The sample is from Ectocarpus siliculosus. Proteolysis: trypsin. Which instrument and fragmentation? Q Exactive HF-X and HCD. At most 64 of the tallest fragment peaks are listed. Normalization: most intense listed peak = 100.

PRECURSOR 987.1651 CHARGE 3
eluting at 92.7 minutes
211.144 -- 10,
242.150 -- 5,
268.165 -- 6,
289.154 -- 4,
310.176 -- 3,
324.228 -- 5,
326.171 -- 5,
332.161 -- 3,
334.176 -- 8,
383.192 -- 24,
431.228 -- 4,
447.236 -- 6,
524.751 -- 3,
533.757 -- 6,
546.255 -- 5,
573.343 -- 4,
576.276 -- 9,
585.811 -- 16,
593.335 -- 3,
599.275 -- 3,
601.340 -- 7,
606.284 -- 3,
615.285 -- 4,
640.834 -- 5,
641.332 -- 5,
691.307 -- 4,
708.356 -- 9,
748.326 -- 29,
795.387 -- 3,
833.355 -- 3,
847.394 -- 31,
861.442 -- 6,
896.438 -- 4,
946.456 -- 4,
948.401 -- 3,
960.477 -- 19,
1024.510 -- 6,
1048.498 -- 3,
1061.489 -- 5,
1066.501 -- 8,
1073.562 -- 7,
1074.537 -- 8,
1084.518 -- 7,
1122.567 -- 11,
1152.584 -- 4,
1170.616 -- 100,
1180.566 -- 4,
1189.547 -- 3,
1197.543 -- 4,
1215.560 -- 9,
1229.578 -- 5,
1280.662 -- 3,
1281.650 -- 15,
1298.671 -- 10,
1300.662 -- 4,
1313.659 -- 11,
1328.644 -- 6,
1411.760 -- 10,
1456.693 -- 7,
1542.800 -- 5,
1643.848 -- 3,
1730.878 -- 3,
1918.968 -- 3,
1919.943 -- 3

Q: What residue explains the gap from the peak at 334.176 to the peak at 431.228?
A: Gap: 97.052 | Match: proline (P) | Residue mass: 97.053

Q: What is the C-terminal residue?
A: Lysine, symbol K.

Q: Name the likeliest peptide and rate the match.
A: GIYPAVDPLDSTSTMLQPLIVGDEHYK
Conf.: 99%

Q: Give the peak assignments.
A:
- 310.18: y2 +YK
- 447.24: y3 +H
- 576.28: y4 +E
- 691.31: y5 +D
- 748.33: y6 +G
- 847.39: y7 +V
- 960.48: y8 +I
- 1073.56: y9 +L
- 1170.62: y10 +P
- 585.81: y10²⁺
- 1298.67: y11 +Q
- 1411.76: y12 +L
- 1542.80: y13 +M
- 1643.85: y14 +T
- 1730.88: y15 +S
- 1918.97: y17 +ST
- 1122.57: y20²⁺ +PLD
- 1313.66: y24²⁺
- 334.18: b3 +GIY
- 431.23: b4 +P
- 601.34: b6 +AV
- 1280.66: y11-H2O
- 1281.65: y11-NH3
- 640.83: y11-H2O²⁺
- 641.33: y11-NH3²⁺
- 573.34: a6
- 211.14: internal-PL
- 242.15: internal-LQ
- 268.17: internal-PAV
- 324.23: internal-PLI
- 326.17: internal-DPL
- 332.16: internal-YPA
- 383.19: internal-PAVD

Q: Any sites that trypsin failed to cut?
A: Zero.